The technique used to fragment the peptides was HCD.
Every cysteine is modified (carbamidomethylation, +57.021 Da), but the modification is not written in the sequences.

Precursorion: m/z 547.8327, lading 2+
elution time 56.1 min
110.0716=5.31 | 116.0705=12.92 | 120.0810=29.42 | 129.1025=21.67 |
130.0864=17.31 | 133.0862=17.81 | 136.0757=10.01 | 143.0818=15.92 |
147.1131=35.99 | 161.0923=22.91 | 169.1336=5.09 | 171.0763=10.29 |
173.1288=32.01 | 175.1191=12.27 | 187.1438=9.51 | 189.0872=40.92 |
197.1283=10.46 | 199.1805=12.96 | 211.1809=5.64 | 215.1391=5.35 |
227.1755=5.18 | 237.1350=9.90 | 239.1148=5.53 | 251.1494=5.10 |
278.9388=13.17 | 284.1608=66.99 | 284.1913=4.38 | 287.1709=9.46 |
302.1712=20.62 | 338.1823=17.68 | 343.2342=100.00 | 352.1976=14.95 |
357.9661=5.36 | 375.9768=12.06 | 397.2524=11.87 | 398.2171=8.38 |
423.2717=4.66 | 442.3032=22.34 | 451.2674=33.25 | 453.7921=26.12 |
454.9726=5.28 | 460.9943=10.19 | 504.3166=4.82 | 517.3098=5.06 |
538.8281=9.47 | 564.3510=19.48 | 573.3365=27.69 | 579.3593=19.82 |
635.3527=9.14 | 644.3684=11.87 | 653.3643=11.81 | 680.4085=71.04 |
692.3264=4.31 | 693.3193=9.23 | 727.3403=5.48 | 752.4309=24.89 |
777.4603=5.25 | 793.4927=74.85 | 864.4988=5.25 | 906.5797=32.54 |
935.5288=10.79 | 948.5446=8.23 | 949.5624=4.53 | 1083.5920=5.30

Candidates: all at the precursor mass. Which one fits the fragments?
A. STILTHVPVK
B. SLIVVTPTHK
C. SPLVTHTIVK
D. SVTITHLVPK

Answer: A
Match counts for b and y ions: 15 for A, 3 for B, 5 for C and 5 for D.

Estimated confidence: 0.99
Explained peaks: 147.1131 y1; 343.2342 y3; 442.3032 y4; 579.3593 y5; 680.4085 y6; 793.4927 y7; 397.2524 y7 2+; 906.5797 y8; 453.7921 y8 2+; 504.3166 y9 2+; 189.0872 b2; 302.1712 b3; 653.3643 b6; 752.4309 b7; 948.5446 b9; 129.1025 y1-H2O; 130.0864 y1-NH3; 171.0763 b2-H2O; 284.1608 b3-H2O; 635.3527 b6-H2O; 161.0923 a2; 538.8281 parent-H2O 2+; 169.1336 int VP-CO; 187.1438 int TI-CO; 197.1283 int VP; 199.1805 int IL-CO; 215.1391 int TI; 227.1755 int IL; 237.1350 int HV; 239.1148 int TH; 338.1823 int THV; 352.1976 int LTH; 451.2674 int LTHV; 110.0716 immonium H